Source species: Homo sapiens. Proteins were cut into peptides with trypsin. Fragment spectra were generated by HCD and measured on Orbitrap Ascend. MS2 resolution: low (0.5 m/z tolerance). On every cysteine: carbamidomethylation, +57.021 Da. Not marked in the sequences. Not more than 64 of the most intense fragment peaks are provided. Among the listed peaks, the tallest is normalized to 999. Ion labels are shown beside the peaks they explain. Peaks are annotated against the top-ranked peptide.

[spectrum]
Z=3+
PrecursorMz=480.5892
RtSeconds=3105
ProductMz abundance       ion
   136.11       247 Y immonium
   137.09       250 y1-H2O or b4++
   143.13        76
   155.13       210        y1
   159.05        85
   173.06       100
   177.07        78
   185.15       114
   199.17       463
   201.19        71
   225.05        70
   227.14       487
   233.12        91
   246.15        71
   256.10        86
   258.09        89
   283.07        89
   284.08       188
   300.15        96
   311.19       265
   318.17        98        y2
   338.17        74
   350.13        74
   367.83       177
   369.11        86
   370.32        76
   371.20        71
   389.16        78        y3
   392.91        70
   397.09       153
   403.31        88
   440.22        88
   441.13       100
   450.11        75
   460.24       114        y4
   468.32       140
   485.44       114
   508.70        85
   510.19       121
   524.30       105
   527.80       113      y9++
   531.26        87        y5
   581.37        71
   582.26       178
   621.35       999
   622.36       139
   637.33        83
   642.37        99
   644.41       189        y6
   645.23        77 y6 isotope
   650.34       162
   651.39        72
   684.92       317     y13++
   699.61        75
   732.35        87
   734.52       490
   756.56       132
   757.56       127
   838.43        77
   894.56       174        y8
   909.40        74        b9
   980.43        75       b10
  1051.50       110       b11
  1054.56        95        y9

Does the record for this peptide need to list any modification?
Yes, it is modified: a heavy SILAC label on K14.

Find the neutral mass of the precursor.
1438.746 Da, i.e. (m/z − 1.00728) × 3.

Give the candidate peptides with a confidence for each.
AGGSLCHILAAAYK[+8.0142]
Confidence: very high

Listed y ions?
y1, y2, y3, y4, y5, y6, y8, y9 and y13.

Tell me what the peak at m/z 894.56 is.
The peak at m/z 894.56 is assigned to y8, which represents the last 8 residues (HILAAAYK), charge 1+.